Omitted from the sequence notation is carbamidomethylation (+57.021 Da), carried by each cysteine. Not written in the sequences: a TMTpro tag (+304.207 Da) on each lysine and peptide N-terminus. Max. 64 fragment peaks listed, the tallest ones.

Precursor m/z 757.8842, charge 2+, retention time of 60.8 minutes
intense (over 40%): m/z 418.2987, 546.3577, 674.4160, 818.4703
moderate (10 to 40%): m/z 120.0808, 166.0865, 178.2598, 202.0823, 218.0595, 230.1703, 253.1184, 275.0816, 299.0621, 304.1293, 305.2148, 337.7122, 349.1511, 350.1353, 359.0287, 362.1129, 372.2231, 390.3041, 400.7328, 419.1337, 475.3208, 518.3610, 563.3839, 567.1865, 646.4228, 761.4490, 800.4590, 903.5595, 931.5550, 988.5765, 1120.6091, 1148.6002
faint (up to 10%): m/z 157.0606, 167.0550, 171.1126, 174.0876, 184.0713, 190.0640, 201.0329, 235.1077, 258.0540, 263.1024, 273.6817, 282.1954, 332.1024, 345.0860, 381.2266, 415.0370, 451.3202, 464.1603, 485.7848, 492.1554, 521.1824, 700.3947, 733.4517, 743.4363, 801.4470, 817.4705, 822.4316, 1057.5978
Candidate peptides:
1. IGAQSGLGCNSF, 0.99
Formula: C58[13C]7H104N16[15N]2O21S
Theoretical neutral mass: 1513.7520 Da
Backbone bonds with an ion: 11 of 11
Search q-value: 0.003
Protein's organism: Mus musculus
Observed mass: 1513.754 Da
Residues the ladder does not order: none
Interpreted peaks: 120.0808: F immonium, 166.0865: y1, 171.1126: internal GL, 174.0876: internal NS-CO, 184.0713: internal NS-H2O, 190.0640: internal GC-CO, 202.0823: internal NS, 218.0595: internal GC, 235.1077: y2-H2O, 253.1184: y2, 275.0816: internal CN, 305.2148: whole tag, 332.1024: internal GCN, 349.1511: y3-H2O, 350.1353: y3-NH3, 362.1129: internal CNS, 390.3041: a1, 418.2987: b1, 419.1337: internal GCNS, 475.3208: b2, 518.3610: a3, 546.3577: b3, 567.1865: y5-NH3, 646.4228: a4, 674.4160: b4, 733.4517: a5, 743.4363: b5-H2O, 761.4490: b5, 800.4590: b6-H2O, 801.4470: b6-NH3, 818.4703: b6, 903.5595: a7, 931.5550: b7, 988.5765: b8, 1120.6091: a9, 1148.6002: b9

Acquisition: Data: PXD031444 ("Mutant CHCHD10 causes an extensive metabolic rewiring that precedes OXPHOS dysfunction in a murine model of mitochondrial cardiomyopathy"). Species: Mus musculus. Recorded for this sample: material: heart. The peptides result from digestion with trypsin. Run on Orbitrap Fusion Lumos, fragmented with HCD.